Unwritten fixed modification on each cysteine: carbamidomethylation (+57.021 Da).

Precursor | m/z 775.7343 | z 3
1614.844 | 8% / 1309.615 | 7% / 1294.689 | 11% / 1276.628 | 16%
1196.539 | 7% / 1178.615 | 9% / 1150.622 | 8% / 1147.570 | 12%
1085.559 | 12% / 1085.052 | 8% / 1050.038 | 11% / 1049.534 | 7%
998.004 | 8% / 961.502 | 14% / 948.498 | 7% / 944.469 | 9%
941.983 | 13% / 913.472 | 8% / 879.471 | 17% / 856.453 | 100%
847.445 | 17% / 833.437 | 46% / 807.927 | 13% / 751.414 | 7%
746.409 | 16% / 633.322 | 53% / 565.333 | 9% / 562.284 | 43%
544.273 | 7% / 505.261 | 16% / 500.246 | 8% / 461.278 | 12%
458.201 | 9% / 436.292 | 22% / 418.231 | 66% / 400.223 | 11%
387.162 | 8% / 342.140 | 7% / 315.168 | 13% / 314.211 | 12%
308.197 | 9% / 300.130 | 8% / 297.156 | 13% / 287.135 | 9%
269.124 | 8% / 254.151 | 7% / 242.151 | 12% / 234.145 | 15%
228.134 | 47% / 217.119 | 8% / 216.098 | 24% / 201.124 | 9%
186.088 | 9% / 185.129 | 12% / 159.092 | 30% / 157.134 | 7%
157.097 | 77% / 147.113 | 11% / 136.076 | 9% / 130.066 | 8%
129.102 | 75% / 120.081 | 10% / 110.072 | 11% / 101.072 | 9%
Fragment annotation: 101.072 (Q immonium); 129.102 (a1); 147.113 (y1); 157.097 (b1); 157.134 (int LA-28); 159.092 (W immonium); 185.129 (int LA); 186.088 (int QG); 201.124 (int SL); 216.098 (int SQ); 217.119 (y2-17); 228.134 (b2); 234.145 (y2); 242.151 (int LAG); 269.124 (int GNP); 287.135 (int ASQ); 297.156 (b3-18); 300.130 (int QGN); 308.197 (int PPL); 315.168 (b3); 387.162 (int SQGN); 400.223 (y4-18); 418.231 (y4); 436.292 (int PPLK); 500.246 (b5); 505.261 (y5); 544.273 (y6-18); 562.284 (y6); 565.333 (int PPLKE); 633.322 (y7); 746.409 (y8); 751.414 (int PPLKEW); 807.927 (y15^2+); 833.437 (y9); 847.445 (y16-18^2+); 856.453 (y16^2+); 913.472 (y17^2+); 941.983 (y18^2+); 944.469 (y10-17); 961.502 (y10); 1049.534 (y20^2+); 1050.038 (y20^2+ isotope); 1085.052 (y21^2+); 1085.559 (y21^2+ isotope); 1147.570 (y11); 1150.622 (a11); 1178.615 (b11); 1276.628 (y12); 1614.844 (y15)
Hits:
1) [Carbamyl]-LASQGNPPLKEWQSLAGSPSSK	99%
Monoisotopic mass: 2324.1761 Da | Mass error: +2.1 ppm | Explained intensity: 87% | Cleavages seen: 18 of 21 | Taxon: Homo sapiens | Neutral mass: 2324.181 Da

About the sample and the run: The biological source of the sample is Homo sapiens. Sample conditions: material: liver tissue; method: LC-MS/MS, Q Exactive HF. Digestion of the proteins employed trypsin. Fragmented using HCD.